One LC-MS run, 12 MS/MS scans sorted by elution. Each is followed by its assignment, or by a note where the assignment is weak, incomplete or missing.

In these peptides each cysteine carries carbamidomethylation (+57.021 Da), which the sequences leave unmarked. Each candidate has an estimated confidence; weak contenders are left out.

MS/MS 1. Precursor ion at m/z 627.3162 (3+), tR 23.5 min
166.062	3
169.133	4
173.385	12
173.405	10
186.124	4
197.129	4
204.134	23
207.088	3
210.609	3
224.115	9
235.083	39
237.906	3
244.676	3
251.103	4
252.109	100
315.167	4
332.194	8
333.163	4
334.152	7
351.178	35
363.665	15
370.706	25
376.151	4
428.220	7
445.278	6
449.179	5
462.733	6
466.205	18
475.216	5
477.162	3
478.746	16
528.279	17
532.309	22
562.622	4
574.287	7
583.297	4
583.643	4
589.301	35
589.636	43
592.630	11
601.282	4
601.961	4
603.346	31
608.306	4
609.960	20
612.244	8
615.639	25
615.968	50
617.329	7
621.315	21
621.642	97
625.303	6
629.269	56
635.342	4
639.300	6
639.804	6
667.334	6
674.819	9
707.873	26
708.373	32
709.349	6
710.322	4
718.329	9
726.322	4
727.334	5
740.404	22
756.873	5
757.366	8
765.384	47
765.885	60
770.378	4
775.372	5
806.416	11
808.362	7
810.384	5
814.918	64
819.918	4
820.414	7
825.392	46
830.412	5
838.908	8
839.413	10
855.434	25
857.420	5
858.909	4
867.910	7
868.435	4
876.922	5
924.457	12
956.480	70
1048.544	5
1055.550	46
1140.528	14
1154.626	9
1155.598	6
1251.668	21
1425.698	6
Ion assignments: 204.134 -> y2 +GK; 332.194 -> y3 +Q; 445.278 -> y4 +L; 532.309 -> y5 +S; 603.346 -> y6 +A; 740.404 -> y7 +H; 370.706 -> y7(2+); 855.434 -> y8 +D; 428.220 -> y8(2+); 956.480 -> y9 +T; 478.746 -> y9(2+); 1055.550 -> y10 +V; 528.279 -> y10(2+); 1154.626 -> y11 +V; 1251.668 -> y12 +P; 707.873 -> y13(2+) +Y; 765.384 -> y14(2+) +D; 814.918 -> y15(2+) +V; 589.301 -> y16(3+) +H; 252.109 -> b2 +NH; 351.178 -> b3 +V; 466.205 -> b4 +D; 629.269 -> b5 +Y; 726.322 -> b6 +P; 363.665 -> b6(2+); 825.392 -> b7 +V; 924.457 -> b8 +V; 462.733 -> b8(2+); 1140.528 -> b10 +TD; 639.300 -> b11(2+) +H; 674.819 -> b12(2+) +A; 718.329 -> b13(2+) +S; 838.908 -> b15(2+) +LQ; 186.124 -> y2-18; 315.167 -> y3-17; 617.329 -> y12-18(2+); 756.873 -> y14-17(2+); 235.083 -> b2-17; 334.152 -> b3-17; 449.179 -> b4-17; 612.244 -> b5-17; 808.362 -> b7-17; 858.909 -> b16-17(2+); 224.115 -> a2; 621.315 -> precursor-18(3+); 621.642 -> precursor-17(3+); 169.133 -> internal PV-28; 197.129 -> internal PV; 376.151 -> internal DYP; 475.216 -> internal VDYP; 589.636 -> y16(3+)+i; 639.804 -> b11(2+)+i; 708.373 -> y13(2+)+i; 765.885 -> y14(2+)+i; 839.413 -> b15(2+)+i
Proposed peptides:
* NHVDYPVVTDHASLQGK (near certain)
Formula: C82H126N24O27; Order taken from the database: G16-K17

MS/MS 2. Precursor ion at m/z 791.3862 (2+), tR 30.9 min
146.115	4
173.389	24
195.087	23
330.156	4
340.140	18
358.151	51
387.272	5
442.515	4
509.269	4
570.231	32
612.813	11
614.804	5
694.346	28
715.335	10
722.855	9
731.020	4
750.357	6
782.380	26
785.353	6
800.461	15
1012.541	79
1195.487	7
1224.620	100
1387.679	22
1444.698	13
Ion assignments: 387.272 -> y3 +LVR; 800.461 -> y7; 1012.541 -> y9 +PD; 1224.620 -> y11 +PD; 612.813 -> y11(2+); 1387.679 -> y12 +Y; 694.346 -> y12(2+); 1444.698 -> y13 +G; 722.855 -> y13(2+); 195.087 -> b2 +HG; 358.151 -> b3 +Y; 570.231 -> b5 +PD; 340.140 -> b3-18; 330.156 -> a3; 782.380 -> precursor-18(2+)
Proposed peptides:
* HGYPDPDQVADLVR (very likely)
Formula: C69H104N20O23; Order taken from the database: P4-D5, P6-D7, Q8-D11, L12-R14

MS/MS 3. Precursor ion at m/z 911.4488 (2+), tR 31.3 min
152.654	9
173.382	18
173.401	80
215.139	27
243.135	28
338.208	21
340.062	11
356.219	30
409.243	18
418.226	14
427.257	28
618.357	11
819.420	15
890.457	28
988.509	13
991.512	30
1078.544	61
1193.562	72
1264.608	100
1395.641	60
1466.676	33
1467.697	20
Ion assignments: 418.226 -> y4; 618.357 -> y6 +TV; 819.420 -> y8 +SN; 890.457 -> y9 +A; 991.512 -> y10 +T; 1078.544 -> y11 +S; 1193.562 -> y12 +D; 1264.608 -> y13 +A; 1395.641 -> y14 +M; 1466.676 -> y15 +A; 243.135 -> b2 +EI; 356.219 -> b3 +L; 427.257 -> b4 +A; 338.208 -> b3-18; 409.243 -> b4-18; 215.139 -> a2
Proposed peptides:
* EILAMADSTASNTVEAAK (near certain)
Formula: C75H128N20O30S; Order taken from the database: E1-I2, S11-N12, T13-V14, E15-K18

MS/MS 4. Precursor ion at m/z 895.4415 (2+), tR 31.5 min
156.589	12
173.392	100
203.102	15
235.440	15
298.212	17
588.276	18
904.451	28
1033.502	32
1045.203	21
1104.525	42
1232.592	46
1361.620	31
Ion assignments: 904.451 -> y9; 1033.502 -> y10 +E; 1104.525 -> y11 +A; 588.276 -> y12(2+) +A; 1232.592 -> y13 +G; 1361.620 -> y14 +E; 298.212 -> b3 +IAL
Proposed peptides:
* IALMEGAAEAQATAEGTR (very likely)
Formula: C73H124N22O28S; Order taken from the database: I1-L3, A10-R18

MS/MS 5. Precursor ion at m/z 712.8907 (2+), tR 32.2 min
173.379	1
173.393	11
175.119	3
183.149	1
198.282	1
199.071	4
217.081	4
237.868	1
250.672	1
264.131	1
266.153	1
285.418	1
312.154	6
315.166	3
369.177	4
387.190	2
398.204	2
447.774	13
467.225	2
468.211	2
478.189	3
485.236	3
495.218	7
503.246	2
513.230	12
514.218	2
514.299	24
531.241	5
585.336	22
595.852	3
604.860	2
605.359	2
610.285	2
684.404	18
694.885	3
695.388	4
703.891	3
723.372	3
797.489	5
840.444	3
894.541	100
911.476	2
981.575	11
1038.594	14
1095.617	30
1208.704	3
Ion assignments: 175.119 -> y1 +R; 514.299 -> y4 +PLE; 585.336 -> y5 +A; 684.404 -> y6 +V; 797.489 -> y7 +I; 894.541 -> y8 +P; 447.774 -> y8(2+); 981.575 -> y9 +S; 1038.594 -> y10 +G; 1095.617 -> y11 +G; 1208.704 -> y12 +L; 604.860 -> y12(2+); 217.081 -> b2 +ES; 387.190 -> b4 +LG; 531.241 -> b6 +GS; 840.444 -> b9 +PIV; 911.476 -> b10 +A; 595.852 -> y12-18(2+); 199.071 -> b2-18; 312.154 -> b3-18; 369.177 -> b4-18; 513.230 -> b6-18; 610.285 -> b7-18; 723.372 -> b8-18; 503.246 -> a6; 703.891 -> precursor-18(2+); 315.166 -> internal SLGG; 605.359 -> y12(2+)+i
Proposed peptides:
* ESLGGSPIVAPLER (near certain)
Formula: C62H105N17O21; Order taken from the database: E1-S2, P11-E13

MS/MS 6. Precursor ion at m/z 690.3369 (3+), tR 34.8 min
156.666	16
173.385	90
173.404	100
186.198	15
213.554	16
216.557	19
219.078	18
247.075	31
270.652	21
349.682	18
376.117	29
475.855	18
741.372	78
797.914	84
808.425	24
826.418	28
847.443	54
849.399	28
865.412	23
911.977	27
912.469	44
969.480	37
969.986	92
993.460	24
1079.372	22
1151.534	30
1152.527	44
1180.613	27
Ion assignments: 849.399 -> y8; 741.372 -> y13(2+); 797.914 -> y14(2+) +I; 847.443 -> y15(2+) +V; 911.977 -> y16(2+) +E; 969.480 -> y17(2+) +D; 247.075 -> b2 +MD; 376.117 -> b3 +E; 219.078 -> a2
Proposed peptides:
* MDEVIFEEVKGTGNMELK (very likely)
Formula: C89H145N21O31S2; Order taken from the database: F6-K10, G11-K18

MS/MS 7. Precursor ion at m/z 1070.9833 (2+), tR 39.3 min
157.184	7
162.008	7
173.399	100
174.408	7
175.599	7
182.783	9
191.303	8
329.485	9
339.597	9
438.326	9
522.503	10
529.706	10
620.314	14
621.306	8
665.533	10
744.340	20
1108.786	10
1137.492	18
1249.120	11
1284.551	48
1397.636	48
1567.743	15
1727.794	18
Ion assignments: 620.314 -> y5; 1137.492 -> y10; 1284.551 -> y11 +F; 1397.636 -> y12 +I; 1567.743 -> y14 +GI; 1727.794 -> y15 +C; 744.340 -> b8
Proposed peptides:
* DGVAACGIIFEDSADGTTWR (very likely)
Formula: C91H137N25O33S; Order taken from the database: D1-A5, G7-I8, E11-D15, G16-R20

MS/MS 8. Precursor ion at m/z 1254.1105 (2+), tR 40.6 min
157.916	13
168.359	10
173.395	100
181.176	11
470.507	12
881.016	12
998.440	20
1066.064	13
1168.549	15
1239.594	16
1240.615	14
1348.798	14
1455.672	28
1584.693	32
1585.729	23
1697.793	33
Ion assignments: 998.440 -> y8; 1168.549 -> y10 +GI; 1239.594 -> y11 +A; 1455.672 -> y13 +SE; 1584.693 -> y14 +E; 1697.793 -> y15 +I
Proposed peptides:
* LSLNGPEVIESEAGIYEIDSTDR (very likely)
Formula: C107H171N27O42; Order taken from the database: L1-V8, S11-E12, G14-I15, Y16-R23

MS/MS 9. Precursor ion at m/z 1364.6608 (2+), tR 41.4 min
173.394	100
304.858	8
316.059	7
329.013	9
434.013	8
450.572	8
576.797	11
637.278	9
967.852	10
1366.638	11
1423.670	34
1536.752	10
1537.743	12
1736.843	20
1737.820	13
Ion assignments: 1366.638 -> y12; 1423.670 -> y13 +G; 1536.752 -> y14 +L; 1736.843 -> y16 +AE; 1537.743 -> y14+i
Proposed peptides:
* LAEIYDTSVAELGGVM[+15.9949]SEDLTEELK (toss-up)

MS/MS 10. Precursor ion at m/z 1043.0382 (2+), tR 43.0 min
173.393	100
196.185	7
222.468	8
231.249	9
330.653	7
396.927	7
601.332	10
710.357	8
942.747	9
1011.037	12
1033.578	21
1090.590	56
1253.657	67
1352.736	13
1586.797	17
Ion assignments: 710.357 -> y6; 1033.578 -> y9 +PLL; 1090.590 -> y10 +G; 1253.657 -> y11 +Y; 1352.736 -> y12 +V; 1586.797 -> y14 +SM[+15.9949]
Proposed peptides:
* LINSASM[+15.9949]VYGPLLDSLYGR (very likely)
Formula: C93H149N23O29S; Order taken from the database: L1-A5, S6-M7, P11-L13, D14-R19

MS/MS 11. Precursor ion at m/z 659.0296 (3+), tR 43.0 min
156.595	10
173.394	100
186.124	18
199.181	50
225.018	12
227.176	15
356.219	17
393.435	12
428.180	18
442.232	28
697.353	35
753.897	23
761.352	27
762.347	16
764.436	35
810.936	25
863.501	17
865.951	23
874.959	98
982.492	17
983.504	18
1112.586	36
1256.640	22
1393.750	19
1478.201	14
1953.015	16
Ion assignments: 764.436 -> y7; 863.501 -> y8 +V; 1256.640 -> y11 +DFM; 697.353 -> y12(2+) +H; 753.897 -> y13(2+) +I; 874.959 -> y15(2+) +EI; 227.176 -> b2 +LL; 356.219 -> b3 +E; 1112.586 -> b9; 865.951 -> y15-18(2+); 199.181 -> a2
Proposed peptides:
* LLEIIHDFMVFDAGVKK (very likely)
Formula: C93H147N21O24S; Order taken from the database: D7-M9, F11-K17

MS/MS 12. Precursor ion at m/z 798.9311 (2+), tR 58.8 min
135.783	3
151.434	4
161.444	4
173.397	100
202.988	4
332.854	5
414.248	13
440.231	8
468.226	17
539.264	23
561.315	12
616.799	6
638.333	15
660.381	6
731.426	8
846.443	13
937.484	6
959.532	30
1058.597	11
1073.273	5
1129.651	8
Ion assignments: 414.248 -> y4; 561.315 -> y5 +F; 660.381 -> y6 +V; 731.426 -> y7 +A; 846.443 -> y8 +D; 959.532 -> y9 +L; 1058.597 -> y10 +V; 1129.651 -> y11 +A; 468.226 -> b4; 539.264 -> b5 +A; 638.333 -> b6 +V; 937.484 -> b9 +LDA; 440.231 -> a4
Proposed peptides:
* [-17.0265]-QLGWAVLDAVFPAAR (near certain)
Formula: C76H113N19O19; Order taken from the database: Q1-W4, P12-R15

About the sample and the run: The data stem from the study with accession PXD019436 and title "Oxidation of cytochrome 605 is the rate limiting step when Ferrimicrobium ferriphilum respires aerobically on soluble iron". Sample organism: Ferrimicrobium acidiphilum DSM 19497. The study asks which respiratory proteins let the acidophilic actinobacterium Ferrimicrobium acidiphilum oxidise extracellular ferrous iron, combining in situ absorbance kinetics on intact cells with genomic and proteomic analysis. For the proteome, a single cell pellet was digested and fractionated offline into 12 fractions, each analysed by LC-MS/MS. Conditions of this sample: run type: fraction series; strain: DSM 19497; material: cells; fraction: basic reverse phase fraction 07. Proteolysis: trypsin. Acquired on Orbitrap Fusion with HCD.